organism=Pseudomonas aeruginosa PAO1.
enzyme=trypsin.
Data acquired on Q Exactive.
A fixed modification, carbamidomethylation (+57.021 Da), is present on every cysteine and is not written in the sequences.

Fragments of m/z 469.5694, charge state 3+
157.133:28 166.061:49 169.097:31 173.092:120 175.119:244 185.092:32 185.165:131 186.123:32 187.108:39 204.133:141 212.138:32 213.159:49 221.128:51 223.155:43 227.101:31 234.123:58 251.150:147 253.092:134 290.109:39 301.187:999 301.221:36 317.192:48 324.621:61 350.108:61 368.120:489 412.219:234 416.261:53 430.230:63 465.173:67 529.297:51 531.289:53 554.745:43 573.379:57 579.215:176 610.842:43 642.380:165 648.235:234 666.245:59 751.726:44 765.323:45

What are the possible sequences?
HDDPNSVLVEPGK (very high, 99%)

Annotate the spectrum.
185.165 = internal-VL-CO | 186.123 = y(2)-H2O | 187.108 = y(2)-NH3 | 204.133 = y(2) | 213.159 = internal-VL | 227.101 = internal-EP | 253.092 = b(2) | 290.109 = b(5)²⁺ | 301.187 = y(3) | 324.621 = b(6)-H2O²⁺ | 350.108 = b(3)-H2O | 368.120 = b(3) | 412.219 = y(4)-H2O | 430.230 = y(4) | 465.173 = b(4) | 529.297 = y(5) | 579.215 = b(5) | 642.380 = y(6) | 648.235 = b(6)-H2O | 666.245 = b(6) | 765.323 = b(7)

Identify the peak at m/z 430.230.
Peak m/z 430.230 -> y(4): the last 4 residues (EPGK), charge 1+.

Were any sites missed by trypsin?
There are none.